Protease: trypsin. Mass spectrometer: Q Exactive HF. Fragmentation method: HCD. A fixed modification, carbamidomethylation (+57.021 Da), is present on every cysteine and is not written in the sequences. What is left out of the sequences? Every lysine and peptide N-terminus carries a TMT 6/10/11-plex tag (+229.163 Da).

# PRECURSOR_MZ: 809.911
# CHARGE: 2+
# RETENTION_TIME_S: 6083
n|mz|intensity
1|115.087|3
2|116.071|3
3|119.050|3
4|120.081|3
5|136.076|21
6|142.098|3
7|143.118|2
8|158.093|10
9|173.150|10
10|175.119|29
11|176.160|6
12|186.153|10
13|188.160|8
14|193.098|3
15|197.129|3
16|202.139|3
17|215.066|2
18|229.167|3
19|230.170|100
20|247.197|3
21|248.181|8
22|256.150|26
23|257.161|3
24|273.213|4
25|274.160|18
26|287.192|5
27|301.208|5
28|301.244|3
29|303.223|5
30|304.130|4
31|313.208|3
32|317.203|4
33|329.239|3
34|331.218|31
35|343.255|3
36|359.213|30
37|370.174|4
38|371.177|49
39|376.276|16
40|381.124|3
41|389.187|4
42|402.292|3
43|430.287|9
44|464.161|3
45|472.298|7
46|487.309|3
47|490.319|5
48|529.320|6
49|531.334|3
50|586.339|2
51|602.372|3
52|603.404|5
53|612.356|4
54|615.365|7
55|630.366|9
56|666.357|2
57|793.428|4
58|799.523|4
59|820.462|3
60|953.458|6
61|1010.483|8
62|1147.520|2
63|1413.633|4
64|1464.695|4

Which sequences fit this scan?
ELGTYCGYTAVR (prob. 0.99)

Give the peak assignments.
175.119 y1
666.357 y6
1147.520 y10
359.213 b1
472.298 b2
529.320 b3
630.366 b4
793.428 b5
953.458 b6
1010.483 b7
158.093 y1-NH3
257.161 y2-NH3
612.356 b4-H2O
331.218 a1
602.372 a4
381.124 internal-YCG
136.076 Y immonium
230.170 intact tag